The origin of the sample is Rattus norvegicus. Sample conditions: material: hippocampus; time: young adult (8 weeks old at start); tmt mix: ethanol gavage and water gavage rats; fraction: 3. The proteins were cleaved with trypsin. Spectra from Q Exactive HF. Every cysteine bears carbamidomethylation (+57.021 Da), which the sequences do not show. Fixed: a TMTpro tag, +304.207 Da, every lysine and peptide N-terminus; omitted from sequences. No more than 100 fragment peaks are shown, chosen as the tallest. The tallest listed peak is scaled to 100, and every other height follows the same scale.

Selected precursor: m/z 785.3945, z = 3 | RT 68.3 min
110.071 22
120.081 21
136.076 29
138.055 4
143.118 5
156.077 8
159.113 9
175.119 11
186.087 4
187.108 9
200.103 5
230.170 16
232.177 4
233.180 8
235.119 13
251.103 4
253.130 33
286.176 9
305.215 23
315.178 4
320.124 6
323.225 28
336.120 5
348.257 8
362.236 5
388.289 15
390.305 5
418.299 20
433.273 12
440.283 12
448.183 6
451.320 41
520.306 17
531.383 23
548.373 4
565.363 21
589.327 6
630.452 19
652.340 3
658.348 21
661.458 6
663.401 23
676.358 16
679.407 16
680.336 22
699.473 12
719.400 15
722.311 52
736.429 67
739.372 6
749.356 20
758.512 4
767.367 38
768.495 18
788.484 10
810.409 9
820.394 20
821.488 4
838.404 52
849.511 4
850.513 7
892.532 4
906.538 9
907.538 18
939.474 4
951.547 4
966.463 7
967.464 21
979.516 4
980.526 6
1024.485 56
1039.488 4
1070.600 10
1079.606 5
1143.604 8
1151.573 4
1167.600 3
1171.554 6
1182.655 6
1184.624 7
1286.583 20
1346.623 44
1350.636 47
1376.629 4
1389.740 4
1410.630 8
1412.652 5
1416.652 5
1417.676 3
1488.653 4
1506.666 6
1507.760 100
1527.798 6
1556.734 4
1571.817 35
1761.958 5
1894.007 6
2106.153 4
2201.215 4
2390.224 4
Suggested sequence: GASCSAQGFDYGLGNNK, probability 99%
PTMs: only the fixed ones
Molecular formula: C88[13C]14H158N24[15N]4O33S
Mass error: -0.1 ppm
Intensity explained: 34%
Backbone bonds with an ion: 14 of 16
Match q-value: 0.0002
Stretches of unproven order: G8-F9, D10-Y11
Assignments: 120.08 -> immonium F, 136.08 -> immonium Y, 305.22 -> cleaved tag, 320.12 -> int(GFD), 336.12 -> int(DYG), 362.24 -> b1, 433.27 -> b2, 448.18 -> int(QGFD), 451.32 -> y1, 520.31 -> b3, 565.36 -> y2, 652.34 -> a4, 679.41 -> y3, 680.34 -> b4, 719.40 -> y4-NH3, 736.43 -> y4, 739.37 -> a5, 749.36 -> b5-H2O, 767.37 -> b5, 810.41 -> a6, 820.39 -> b6-H2O, 838.40 -> b6, 849.51 -> y5, 906.54 -> y6, 966.46 -> b7, 1167.60 -> y8-NH3, 1184.62 -> y8